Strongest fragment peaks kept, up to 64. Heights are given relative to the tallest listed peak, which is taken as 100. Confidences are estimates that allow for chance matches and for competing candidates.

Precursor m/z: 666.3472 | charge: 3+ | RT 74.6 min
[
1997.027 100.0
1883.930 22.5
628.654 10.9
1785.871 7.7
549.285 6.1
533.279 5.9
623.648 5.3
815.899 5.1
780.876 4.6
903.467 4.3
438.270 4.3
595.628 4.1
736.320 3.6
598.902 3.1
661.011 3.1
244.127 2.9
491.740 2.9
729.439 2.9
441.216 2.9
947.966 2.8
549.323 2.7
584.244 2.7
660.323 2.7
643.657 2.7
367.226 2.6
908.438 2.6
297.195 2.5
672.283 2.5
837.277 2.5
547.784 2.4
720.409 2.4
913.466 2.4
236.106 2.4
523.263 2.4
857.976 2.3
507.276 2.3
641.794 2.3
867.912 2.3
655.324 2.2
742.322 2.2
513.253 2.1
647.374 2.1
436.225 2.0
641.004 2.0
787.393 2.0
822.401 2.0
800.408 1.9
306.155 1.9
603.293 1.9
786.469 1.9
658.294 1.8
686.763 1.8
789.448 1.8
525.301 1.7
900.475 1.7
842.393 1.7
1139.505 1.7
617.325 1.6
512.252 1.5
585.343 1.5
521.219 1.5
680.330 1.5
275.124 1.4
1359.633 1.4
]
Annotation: y(2) (306.16), y(4) (533.28), y(8) (903.47), y(10)++ (549.29), y(12) (1359.63), y(12)++ (680.33), y(15)++ (815.90), y(17)+++ (595.63), y(18) (1883.93), b(4) (367.23), b(5) (438.27), b(6) (525.30), b(9) (900.48), b(11)++ (547.78), y(9)-NH3++ (512.25), b(16)-H2O++ (780.88), p (1997.03)
Assignment: IVT[-18.0106]AASLFDGHDAAINIMR (0.85)
Modified residues: dehydration on T3
Formula: C88H141N25O26S
Matched intensity: 58%
Bonds covered: 10 of 18
Precursor neutral mass: 1996.020 Da
Residues the ladder does not order: T3-A4, F8-D9, G10-H11, D12-I15, N16-I17, M18-R19

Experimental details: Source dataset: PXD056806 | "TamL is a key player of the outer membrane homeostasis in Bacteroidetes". This one is from Flavobacterium johnsoniae. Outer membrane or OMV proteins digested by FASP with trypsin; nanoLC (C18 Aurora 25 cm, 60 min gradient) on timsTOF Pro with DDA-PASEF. Experimental condition: medium: CYE medium. Proteins were proteolysed with trypsin. The mass spectrometer was timsTOF Pro.